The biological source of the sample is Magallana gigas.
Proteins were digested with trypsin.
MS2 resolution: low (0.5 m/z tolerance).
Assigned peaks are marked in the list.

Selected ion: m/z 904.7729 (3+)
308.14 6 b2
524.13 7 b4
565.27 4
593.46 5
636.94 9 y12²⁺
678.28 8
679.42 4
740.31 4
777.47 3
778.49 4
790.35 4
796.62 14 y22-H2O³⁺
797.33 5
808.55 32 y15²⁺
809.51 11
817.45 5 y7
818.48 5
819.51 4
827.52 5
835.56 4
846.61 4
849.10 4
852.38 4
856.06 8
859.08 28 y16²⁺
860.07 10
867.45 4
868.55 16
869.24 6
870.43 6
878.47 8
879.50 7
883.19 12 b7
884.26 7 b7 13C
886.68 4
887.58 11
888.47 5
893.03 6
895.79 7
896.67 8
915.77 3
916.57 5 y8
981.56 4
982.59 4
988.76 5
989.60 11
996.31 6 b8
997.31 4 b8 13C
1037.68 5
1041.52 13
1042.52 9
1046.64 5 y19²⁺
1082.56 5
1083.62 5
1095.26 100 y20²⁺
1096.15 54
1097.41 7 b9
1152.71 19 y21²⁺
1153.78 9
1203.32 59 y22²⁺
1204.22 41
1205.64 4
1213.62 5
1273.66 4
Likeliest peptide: FC[Carbamidomethyl]TDPDFLTPFVSPGDVQSADKLR (secure)
Mods: carbamidomethylation on C2
Elemental formula: C121H182N30O39S
Error: +2.5 ppm
Share of listed intensity explained: 47%
Bond coverage: 10 of 23
Protein match: ABC transporter domain-containing protein (A0A8W8MYZ0)
Measured neutral mass: 2711.297 Da
Residues the ladder does not order: F1-C2, D6-F7, P10-V12, S13-D16, Q18-R24